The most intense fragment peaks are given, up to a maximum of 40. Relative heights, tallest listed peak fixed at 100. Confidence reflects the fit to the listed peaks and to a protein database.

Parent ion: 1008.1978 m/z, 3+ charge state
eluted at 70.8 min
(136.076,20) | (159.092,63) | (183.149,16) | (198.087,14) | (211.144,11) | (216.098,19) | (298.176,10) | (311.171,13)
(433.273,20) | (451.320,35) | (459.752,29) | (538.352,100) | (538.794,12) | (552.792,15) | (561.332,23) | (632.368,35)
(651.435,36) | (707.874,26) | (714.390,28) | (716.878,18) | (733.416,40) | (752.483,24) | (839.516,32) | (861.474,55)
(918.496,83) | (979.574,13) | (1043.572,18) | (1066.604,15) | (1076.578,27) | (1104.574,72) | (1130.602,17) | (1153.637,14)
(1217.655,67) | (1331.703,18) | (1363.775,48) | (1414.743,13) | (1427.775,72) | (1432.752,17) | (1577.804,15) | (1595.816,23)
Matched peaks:
136.076: immonium Y
159.092: immonium W
183.149: internal-PL-CO
198.087: internal-NT-H2O
211.144: internal-PL
216.098: internal-NT
298.176: internal-PLS
433.273: b1
451.320: y1
538.352: y2
561.332: b2
632.368: b3
651.435: y3
714.390: y11²⁺
733.416: b4
752.483: y4
839.516: y5
861.474: b5
918.496: b6
979.574: y7-CH4SO
1043.572: y7
1066.604: y8-CH4SO
1076.578: a7
1104.574: b7
1130.602: y8
1153.637: y9-CH4SO
1217.655: b8
1331.703: b9
1363.775: y11-CH4SO
1414.743: b10-H2O
1427.775: y11
1432.752: b10
1577.804: b11-H2O
1595.816: b11
ID: (tmtpro)-QQATQGWINTYPLSSGM(ox)STISK(tmtpro)
Probability: 99%
Molecular formula: C120[13C]14H214N30[15N]4O42S | Precursor error: -0.4 ppm | Explained intensity: 91% | Cleavages seen: 18 of 21 | Source protein: Phosphatidylinositol 4-kinase alpha (Pi4ka, E9Q3L2) | Organism: Mus musculus | Measured neutral mass: 3021.572 Da | Order not shown by the fragments: P12-S14, G16-M17

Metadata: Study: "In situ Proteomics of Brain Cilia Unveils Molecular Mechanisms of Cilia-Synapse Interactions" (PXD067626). The sample under study is from Mus musculus. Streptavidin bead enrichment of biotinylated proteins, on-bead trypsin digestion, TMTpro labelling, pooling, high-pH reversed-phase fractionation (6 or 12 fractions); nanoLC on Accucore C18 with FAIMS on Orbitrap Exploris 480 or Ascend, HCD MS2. Recorded for this sample: extract: streptavidin-enriched biotinylated proteins; fraction: fraction 11. Proteins were digested with trypsin. The fragmentation method was HCD.